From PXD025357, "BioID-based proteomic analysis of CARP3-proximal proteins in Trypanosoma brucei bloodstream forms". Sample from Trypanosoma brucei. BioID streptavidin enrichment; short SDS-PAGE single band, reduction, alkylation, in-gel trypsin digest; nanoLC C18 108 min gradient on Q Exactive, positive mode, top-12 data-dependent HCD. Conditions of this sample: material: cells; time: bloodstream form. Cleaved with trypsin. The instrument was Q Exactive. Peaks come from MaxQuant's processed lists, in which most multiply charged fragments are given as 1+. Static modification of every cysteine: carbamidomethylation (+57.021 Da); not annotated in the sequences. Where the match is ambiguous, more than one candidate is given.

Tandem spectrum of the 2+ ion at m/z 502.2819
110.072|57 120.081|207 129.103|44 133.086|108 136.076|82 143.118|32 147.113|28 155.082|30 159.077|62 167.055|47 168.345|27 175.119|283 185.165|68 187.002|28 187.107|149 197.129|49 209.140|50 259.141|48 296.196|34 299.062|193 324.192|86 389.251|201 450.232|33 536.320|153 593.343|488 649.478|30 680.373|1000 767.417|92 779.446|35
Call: [Gln->pyro-Glu]-QLVSGFLTR (99%)
Modifications: cyclisation to pyroglutamate on the N-terminus; Mass error: -0.6 ppm; Taxon: Trypanosoma brucei; Order not fixed by the main ion series: Q1-L2, L7-T8
Matched peaks: 175.12 (y_1); 389.25 (y_3); 536.32 (y_4); 593.34 (y_5); 680.37 (y_6); 779.45 (y_7); 324.19 (b_3); 259.14 (y_2-NH3); 450.23 (b_5-H2O); 197.13 (a_2); 296.20 (a_3); 187.11 (VS internal); 120.08 (imm. F)